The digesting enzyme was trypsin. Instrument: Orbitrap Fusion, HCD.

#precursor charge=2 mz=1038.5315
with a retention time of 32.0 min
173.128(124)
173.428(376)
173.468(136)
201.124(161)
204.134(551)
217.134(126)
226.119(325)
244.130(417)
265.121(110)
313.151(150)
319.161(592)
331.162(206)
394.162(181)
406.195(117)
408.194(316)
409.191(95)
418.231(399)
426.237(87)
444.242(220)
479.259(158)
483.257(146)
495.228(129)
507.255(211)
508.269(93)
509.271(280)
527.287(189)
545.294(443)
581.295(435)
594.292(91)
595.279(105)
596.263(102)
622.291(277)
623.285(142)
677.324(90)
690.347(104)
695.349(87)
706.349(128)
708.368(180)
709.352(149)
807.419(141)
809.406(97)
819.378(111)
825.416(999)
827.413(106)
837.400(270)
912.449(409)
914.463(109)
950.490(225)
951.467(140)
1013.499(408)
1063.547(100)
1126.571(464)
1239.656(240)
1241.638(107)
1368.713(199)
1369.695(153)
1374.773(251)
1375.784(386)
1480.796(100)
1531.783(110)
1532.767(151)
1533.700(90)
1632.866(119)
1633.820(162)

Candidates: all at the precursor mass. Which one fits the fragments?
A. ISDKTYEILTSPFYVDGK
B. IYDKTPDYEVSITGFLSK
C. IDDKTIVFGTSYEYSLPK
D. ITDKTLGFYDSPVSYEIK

A, ISDKTYEILTSPFYVDGK.

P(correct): 0.99
What each peak is:
| m/z | ion |
|---|---|
| 173.128 | a2 |
| 201.124 | b2 |
| 204.134 | y2 |
| 244.130 | int. DK |
| 265.121 | int. TY |
| 313.151 | int. SDK-18 |
| 319.161 | y3 |
| 331.162 | int. SDK |
| 394.162 | int. TYE |
| 408.194 | int. PFY |
| 418.231 | y4 |
| 426.237 | b4-18 |
| 444.242 | b4 |
| 495.228 | int. SPFY |
| 507.255 | y9(2+) |
| 527.287 | b5-18 |
| 545.294 | b5 |
| 581.295 | y5 |
| 622.291 | int. PFYVD |
| 690.347 | b6-18 |
| 708.368 | b6 |
| 807.419 | y7-18 |
| 809.406 | a7 |
| 819.378 | b7-18 |
| 825.416 | y7 |
| 837.400 | b7 |
| 912.449 | y8 |
| 950.490 | b8 |
| 1013.499 | y9 |
| 1126.571 | y10 |
| 1239.656 | y11 |
| 1368.713 | y12 |
| 1531.783 | y13 |